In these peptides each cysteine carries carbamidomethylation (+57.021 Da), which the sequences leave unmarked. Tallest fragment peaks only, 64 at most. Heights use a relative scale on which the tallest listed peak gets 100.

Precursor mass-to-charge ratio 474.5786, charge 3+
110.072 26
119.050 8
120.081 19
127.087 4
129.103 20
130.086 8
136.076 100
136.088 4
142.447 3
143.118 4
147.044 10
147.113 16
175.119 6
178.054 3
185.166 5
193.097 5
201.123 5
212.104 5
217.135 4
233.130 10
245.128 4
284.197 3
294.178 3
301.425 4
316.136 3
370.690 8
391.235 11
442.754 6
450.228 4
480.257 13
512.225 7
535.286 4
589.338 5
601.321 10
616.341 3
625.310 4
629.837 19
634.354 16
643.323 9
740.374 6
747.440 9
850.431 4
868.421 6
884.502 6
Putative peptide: YGGPYHIVGSPFK
ID confidence: confident
Also possible: none in contention
Modified residues: none
Share of listed intensity explained: 68%
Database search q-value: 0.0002
Organism: Danio rerio
Observed mass: 1420.714 Da
Fragment matches:
ion	m/z
H immonium	110.072
F immonium	120.081
y1-H2O	129.103
y1-NH3	130.086
Y immonium	136.076
y1	147.113
a2	193.097
internal-GGP	212.104
internal-PF-CO	217.135
internal-PF	245.128
y2	294.178
y3	391.235
y8++	442.754
y5	535.286
y11++	601.321
y6-H2O	616.341
y12++	629.837
y6	634.354
y7	747.440
y8	884.502

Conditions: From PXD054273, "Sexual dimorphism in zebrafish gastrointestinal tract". Derived from Danio rerio. Conditions of this sample: material: gastrointestinal tract. Digestion protease: trypsin. MS instrument: Q Exactive HF | fragmentation: HCD.